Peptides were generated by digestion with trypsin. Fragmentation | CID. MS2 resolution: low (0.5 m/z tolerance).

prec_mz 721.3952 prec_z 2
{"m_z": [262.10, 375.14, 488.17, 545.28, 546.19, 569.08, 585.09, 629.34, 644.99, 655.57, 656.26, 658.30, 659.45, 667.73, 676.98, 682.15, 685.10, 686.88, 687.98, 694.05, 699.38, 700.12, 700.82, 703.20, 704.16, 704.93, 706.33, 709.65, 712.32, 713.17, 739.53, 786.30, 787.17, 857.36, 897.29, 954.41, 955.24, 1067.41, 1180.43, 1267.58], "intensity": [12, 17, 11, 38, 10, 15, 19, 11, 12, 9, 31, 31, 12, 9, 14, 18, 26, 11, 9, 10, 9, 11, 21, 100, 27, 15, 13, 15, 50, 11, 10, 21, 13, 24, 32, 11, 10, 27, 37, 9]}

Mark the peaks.
| m/z | ion |
|---|---|
| 712.32 | prec-H2O 2+ |
| 545.28 | y5 |
| 1180.43 | b11 |
| 897.29 | b8 |
| 658.30 | y6 |
| 656.26 | b6 |
| 1067.41 | b10 |
| 857.36 | y8 |
| 786.30 | y7 |
| 585.09 | b5 |
| 375.14 | y3 |
| 787.17 | y7 iso1 |
| 262.10 | y2 |
| 659.45 | y6 iso1 |
| 954.41 | b9 |
| 488.17 | y4 |
| 546.19 | y5 iso1 |
| 1267.58 | b12 |

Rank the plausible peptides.
(pyro)-QMTQLAQLGLLSR
P(correct): 0.99

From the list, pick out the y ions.
y2, y3, y4, y5, y6, y7 and y8.

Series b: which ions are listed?
b5, b6, b8, b9, b10, b11 and b12.

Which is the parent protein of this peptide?
Uronate isomerase (uxaC, Q8XAI7), residues 393 to 405.